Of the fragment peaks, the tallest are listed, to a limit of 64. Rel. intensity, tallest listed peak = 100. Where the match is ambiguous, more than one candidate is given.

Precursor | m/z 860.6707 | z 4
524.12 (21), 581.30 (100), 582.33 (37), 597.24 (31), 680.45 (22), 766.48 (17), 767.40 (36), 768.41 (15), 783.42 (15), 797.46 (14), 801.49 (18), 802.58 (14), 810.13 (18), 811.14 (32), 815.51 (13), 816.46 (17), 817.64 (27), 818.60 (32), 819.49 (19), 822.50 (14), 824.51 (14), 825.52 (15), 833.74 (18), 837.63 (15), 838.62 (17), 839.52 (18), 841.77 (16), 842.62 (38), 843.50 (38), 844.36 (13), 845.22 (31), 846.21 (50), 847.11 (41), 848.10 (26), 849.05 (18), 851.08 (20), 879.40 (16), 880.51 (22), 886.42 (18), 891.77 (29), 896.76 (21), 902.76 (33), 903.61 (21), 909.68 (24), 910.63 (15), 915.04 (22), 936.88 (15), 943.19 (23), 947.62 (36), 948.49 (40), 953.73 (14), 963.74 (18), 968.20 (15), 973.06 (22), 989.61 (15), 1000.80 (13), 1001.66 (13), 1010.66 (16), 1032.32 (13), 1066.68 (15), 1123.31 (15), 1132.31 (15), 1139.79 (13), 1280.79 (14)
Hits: none found

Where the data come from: Proteins were cut into peptides with trypsin. What were the spectra measured on? LTQ Orbitrap Velos. Fragment tolerance: 0.5 m/z.